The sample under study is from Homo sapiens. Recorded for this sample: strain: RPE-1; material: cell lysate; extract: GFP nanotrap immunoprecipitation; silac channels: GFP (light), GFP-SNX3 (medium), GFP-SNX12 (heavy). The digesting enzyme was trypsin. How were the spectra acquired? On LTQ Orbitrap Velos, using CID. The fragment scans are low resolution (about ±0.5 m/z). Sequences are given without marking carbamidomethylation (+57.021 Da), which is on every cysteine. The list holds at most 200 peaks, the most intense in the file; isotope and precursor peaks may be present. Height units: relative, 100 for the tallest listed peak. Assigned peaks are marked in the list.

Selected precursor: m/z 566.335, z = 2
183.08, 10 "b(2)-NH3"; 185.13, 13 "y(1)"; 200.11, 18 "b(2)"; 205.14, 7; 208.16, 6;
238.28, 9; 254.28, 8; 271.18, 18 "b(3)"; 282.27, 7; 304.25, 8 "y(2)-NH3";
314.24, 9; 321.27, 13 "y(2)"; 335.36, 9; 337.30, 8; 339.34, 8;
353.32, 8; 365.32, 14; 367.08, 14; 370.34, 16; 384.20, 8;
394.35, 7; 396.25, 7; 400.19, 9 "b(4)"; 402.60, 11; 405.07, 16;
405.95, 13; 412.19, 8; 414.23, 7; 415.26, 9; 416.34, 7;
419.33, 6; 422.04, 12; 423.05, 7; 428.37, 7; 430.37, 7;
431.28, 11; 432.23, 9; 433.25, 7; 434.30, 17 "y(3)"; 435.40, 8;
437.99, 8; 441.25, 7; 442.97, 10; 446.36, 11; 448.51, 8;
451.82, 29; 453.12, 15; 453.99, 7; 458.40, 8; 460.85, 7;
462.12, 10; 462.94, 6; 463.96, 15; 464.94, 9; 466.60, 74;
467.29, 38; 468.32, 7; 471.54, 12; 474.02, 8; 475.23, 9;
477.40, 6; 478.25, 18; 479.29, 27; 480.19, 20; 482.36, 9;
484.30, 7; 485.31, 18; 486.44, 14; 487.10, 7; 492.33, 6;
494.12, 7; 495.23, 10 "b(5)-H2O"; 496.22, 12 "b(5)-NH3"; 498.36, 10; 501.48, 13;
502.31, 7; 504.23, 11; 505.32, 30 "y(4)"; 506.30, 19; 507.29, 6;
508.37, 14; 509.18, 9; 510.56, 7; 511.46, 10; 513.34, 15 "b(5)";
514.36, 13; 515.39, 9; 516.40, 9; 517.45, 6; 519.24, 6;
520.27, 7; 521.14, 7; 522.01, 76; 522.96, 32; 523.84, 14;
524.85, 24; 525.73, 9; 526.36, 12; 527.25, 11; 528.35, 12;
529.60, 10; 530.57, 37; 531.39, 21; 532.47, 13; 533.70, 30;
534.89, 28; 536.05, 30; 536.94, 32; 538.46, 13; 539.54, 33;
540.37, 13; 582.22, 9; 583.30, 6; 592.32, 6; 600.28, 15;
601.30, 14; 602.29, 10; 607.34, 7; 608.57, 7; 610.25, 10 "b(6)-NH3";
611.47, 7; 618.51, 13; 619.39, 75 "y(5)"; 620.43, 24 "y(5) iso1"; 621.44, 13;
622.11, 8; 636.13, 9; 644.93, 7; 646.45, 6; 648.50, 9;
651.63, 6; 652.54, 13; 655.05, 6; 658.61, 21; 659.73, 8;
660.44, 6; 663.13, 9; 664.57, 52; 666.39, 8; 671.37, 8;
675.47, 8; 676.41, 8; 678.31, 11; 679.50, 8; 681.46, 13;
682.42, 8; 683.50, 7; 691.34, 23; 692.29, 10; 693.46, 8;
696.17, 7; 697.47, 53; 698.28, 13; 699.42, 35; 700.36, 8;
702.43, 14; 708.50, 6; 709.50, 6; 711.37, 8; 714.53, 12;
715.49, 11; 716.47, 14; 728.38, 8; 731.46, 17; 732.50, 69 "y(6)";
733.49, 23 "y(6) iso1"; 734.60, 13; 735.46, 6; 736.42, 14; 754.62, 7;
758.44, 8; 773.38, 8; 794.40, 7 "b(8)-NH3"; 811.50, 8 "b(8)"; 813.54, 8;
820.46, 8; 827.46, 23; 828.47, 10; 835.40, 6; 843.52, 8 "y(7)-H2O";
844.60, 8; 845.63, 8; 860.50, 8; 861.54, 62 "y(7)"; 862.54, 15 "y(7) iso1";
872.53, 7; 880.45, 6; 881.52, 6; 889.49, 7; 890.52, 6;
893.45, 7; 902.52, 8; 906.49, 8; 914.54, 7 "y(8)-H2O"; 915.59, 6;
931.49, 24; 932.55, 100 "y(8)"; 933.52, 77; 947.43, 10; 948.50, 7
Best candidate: AQAELNALK(+8.01)R(+10.01) (99%)
Modifications: a heavy SILAC label on K9 and a heavy SILAC label on R10 | Chemical formula: C35[13C]12H84N10[15N]6O15 | Calculated monoisotopic mass: 1130.6527 Da | Backbone bonds with an ion: 8 of 9 | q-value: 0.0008 | Taxon: Homo sapiens | Measured neutral mass: 1130.655 Da